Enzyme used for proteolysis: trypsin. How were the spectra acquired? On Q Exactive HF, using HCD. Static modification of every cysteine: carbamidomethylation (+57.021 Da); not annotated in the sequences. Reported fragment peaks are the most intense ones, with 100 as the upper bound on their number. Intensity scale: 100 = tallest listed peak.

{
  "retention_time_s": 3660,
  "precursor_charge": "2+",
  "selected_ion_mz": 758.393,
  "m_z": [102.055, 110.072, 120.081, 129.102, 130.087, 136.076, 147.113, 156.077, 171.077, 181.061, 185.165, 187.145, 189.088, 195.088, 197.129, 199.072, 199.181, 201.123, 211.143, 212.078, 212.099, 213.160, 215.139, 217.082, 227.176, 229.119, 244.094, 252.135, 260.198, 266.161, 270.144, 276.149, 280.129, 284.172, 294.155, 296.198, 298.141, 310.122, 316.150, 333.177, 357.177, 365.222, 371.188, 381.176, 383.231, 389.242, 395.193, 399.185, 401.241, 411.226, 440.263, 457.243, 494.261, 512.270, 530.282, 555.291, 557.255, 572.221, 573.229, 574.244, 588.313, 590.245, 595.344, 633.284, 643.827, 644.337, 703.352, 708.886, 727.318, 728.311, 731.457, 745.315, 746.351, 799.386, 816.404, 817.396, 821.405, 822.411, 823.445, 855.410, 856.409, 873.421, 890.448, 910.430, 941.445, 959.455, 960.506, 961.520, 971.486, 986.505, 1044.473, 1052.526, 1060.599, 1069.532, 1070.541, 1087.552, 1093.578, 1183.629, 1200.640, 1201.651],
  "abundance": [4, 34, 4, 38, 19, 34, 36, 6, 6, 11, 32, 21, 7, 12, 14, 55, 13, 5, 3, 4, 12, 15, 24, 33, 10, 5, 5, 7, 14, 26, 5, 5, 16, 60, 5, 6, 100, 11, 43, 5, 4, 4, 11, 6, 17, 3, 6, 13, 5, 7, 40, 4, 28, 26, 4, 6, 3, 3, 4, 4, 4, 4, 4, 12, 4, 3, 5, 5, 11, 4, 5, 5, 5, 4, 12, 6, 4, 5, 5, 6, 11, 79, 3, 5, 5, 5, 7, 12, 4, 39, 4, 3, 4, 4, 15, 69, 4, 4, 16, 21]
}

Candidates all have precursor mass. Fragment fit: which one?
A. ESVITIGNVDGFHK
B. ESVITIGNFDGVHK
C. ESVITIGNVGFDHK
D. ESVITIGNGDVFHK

Choice B, ESVITIGNFDGVHK.

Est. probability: 0.99
Ion assignments: 102.055 = a1, 110.072 = imm H, 120.081 = imm F, 129.102 = y1-H2O, 130.087 = y1-NH3, 147.113 = y1, 185.165 = internal VI-CO, 187.145 = internal IT-CO, 189.088 = a2, 197.129 = internal IT-H2O, 199.072 = b2-H2O, 213.160 = internal VI, 215.139 = internal IT, 217.082 = b2, 266.161 = y2-H2O, 284.172 = y2, 294.155 = internal GVH, 298.141 = b3-H2O, 316.150 = b3, 401.241 = internal SVIT, 411.226 = b4-H2O, 440.263 = y4, 512.270 = b5-H2O, 530.282 = b5, 555.291 = y5, 816.404 = y7, 855.410 = y8-H2O, 873.421 = y8, 986.505 = y9, 1069.532 = y10-H2O, 1087.552 = y10, 1200.640 = y11, 1201.651 = y11 isotope